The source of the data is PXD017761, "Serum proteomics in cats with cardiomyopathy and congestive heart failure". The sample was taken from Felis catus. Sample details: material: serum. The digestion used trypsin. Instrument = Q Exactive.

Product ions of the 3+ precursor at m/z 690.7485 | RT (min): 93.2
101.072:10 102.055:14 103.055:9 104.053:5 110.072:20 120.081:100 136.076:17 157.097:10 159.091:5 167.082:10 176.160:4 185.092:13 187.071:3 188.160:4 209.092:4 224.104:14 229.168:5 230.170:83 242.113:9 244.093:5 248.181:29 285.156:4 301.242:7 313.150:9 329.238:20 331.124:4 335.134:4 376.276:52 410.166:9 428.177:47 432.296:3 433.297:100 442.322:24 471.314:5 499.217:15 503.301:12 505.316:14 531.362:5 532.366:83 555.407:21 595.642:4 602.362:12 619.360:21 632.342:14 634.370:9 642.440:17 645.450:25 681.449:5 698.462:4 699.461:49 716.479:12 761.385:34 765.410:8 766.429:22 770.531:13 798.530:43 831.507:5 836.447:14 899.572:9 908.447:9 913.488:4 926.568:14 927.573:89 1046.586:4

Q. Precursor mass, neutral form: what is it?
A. The m/z less the proton mass (1.00728), all multiplied by 3, is 2069.224 Da.

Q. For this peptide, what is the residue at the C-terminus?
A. That is lysine (K).

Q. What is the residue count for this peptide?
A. Residues: 17.

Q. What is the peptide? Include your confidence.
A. (tmt)-VLLSGVEPSGADALVGK(tmt) - high

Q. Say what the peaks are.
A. {"y1": 376.276, "y2": 433.297, "y3": 532.366, "y4": 645.450, "y6": 831.507, "b1": 329.238, "b2": 442.322, "b3": 555.407, "b4": 642.440, "b5": 699.461, "b6": 798.530, "b7": 927.573, "b5-H2O": 681.449, "a1": 301.242, "a6": 770.531, "a7": 899.572, "internal-GV": 157.097, "internal-PS-H2O": 167.082, "internal-PS": 185.092, "internal-AD": 187.071, "internal-PSG-H2O": 224.104, "internal-PSG": 242.113, "internal-GAD": 244.093, "internal-PSGA": 313.150, "internal-SGAD": 331.124, "internal-PSGAD": 428.177, "internal-PSGADA": 499.217, "immonium E": 102.055, "intact tag": 230.170}

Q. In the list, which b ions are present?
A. b1, b2, b3, b4, b5, b6 and b7.

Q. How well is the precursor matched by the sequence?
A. From the calculated m/z, 690.7452, an error of +4.8 ppm follows.